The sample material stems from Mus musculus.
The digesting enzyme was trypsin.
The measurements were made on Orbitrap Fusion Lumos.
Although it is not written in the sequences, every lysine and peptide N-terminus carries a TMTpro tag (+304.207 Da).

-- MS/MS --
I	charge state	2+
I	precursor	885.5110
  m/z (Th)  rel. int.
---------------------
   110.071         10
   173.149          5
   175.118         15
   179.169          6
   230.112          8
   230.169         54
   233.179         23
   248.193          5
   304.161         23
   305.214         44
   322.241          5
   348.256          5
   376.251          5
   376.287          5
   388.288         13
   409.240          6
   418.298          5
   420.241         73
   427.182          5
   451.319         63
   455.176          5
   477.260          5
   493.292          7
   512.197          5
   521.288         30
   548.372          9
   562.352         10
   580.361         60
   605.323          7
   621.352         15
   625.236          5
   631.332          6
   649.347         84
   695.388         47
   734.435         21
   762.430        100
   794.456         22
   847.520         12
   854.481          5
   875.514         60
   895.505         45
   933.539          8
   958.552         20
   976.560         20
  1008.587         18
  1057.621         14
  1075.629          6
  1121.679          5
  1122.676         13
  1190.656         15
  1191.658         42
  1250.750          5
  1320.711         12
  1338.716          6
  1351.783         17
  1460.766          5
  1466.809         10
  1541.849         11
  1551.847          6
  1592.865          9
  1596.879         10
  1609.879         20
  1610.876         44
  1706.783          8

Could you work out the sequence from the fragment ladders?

Precursor m/z = 885.5110, charge = 2+, neutral mass = 1769.007 Da.

Starting from water plus a proton (19.018), the y series reads from the C-terminus:
y1 451.319: +432.301 = K(+304.21)
y2 580.361: +129.042 = E
y3 695.388: +115.027 = D
y4 794.456: +99.068 = V
y5 895.505: +101.049 = T
y6 1008.587: +113.082 = L/I
y7 1121.679: +113.092 = L/I
From the last y ion to the whole peptide (MH+): 648.34 = a gap that this step does not resolve

b fragments, read from the N-terminus, starting with one proton (1.007):
b1 420.241: +419.234 = D with the terminal +304.21
b2 521.288: +101.047 = T
b3 649.347: +128.059 = Q
b4 762.430: +113.083 = L/I
b5 875.514: +113.084 = L/I
b6 976.560: +101.046 = T
b7 1075.629: +99.069 = V
b8 1190.656: +115.027 = D
How far from the last b ion to MH+ minus water? 561.35 = a gap, perhaps E + K(+304.21)

The spectrum matches DTQLITVDEK, whose calculated mass is 1769.007 Da. The mass differences alone cannot distinguish L from I.

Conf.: almost certain, 99%
Identified fragments: int(TQ) 230.11; cleaved tag 305.21; b(1) 420.24; y(1) 451.32; a(2) 493.29; b(2) 521.29; y(2)-18 562.35; y(2) 580.36; a(3) 621.35; b(3)-18 631.33; b(3) 649.35; y(3) 695.39; a(4) 734.44; b(4) 762.43; y(4) 794.46; a(5) 847.52; b(5) 875.51; y(5) 895.51; b(6)-18 958.55; b(6) 976.56; y(6) 1008.59; b(7)-18 1057.62; b(7) 1075.63; y(7) 1121.68; b(8) 1190.66